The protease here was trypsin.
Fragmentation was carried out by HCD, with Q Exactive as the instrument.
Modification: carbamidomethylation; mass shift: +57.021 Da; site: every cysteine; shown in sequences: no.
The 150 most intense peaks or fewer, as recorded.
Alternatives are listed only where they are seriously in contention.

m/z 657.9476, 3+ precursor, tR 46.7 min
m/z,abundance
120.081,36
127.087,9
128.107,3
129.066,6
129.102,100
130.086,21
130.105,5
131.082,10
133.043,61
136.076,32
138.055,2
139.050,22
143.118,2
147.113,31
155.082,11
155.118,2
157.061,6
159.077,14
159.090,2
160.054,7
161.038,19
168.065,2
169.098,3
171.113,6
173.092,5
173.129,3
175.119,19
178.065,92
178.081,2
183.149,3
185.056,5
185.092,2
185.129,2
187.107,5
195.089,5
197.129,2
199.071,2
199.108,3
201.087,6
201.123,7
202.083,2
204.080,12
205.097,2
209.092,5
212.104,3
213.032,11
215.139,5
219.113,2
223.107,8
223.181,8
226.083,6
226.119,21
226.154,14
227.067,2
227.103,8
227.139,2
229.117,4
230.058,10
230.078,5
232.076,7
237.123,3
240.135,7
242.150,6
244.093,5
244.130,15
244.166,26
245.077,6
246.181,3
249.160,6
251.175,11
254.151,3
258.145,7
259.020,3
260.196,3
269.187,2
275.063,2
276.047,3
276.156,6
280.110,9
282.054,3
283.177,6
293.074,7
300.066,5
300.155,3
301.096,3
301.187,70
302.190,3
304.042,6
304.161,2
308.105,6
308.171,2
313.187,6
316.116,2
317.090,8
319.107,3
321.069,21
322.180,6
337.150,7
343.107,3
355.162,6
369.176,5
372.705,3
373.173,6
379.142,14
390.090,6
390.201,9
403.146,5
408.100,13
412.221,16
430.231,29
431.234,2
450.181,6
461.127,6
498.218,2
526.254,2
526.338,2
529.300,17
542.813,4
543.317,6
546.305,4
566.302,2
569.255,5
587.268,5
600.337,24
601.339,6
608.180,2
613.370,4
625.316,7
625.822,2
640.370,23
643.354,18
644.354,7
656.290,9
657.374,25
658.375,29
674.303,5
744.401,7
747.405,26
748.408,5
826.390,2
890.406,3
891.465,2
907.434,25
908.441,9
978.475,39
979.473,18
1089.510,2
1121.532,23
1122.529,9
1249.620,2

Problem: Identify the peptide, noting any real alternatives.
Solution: CCSAEDKE[Methyl]ACFAVEGPK, very likely

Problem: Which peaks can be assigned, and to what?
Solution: 147.113 is y1 +K; 244.166 is y2 +P; 301.187 is y3 +G; 430.231 is y4 +E; 529.300 is y5 +V; 600.337 is y6 +A; 747.405 is y7 +F; 907.434 is y8 +C; 978.475 is y9 +A; 1121.532 is y10 +E[Methyl]; 1249.620 is y11 +K; 625.316 is y11²⁺; 826.390 is y15²⁺; 321.069 is b2 +CC; 408.100 is b3 +S; 608.180 is b5 +AE; 129.102 is y1-H2O; 130.086 is y1-NH3; 226.154 is y2-H2O; 227.139 is y2-NH3; 283.177 is y3-H2O; 412.221 is y4-H2O; 890.406 is y8-NH3; 390.090 is b3-H2O; 461.127 is b4-H2O; 133.043 is a1; 293.074 is a2; 300.155 is AVE internal; 301.096 is CSA-H2O internal; 316.116 is AED internal; 319.107 is CSA internal; 355.162 is EDK-H2O internal; 373.173 is EDK internal; 379.142 is ACF internal; 403.146 is SAED internal; 450.181 is ACFA internal; 120.081 is Imm-F; 130.105 is y1-H2O+i; 302.190 is y3+i; 431.234 is y4+i; 601.339 is y6+i; 625.822 is y11²⁺+i; 748.408 is y7+i; 908.441 is y8+i; 979.473 is y9+i; 1122.529 is y10+i

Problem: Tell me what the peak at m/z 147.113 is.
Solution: That peak, m/z 147.113, is y1: the last residue (K), charge 1+.

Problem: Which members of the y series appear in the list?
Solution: y1, y2, y3, y4, y5, y6, y7, y8, y9, y10, y11 and y15.

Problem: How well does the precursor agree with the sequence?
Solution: The expected m/z is 657.9464, making the error +1.9 ppm.

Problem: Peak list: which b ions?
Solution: b2, b3 and b5.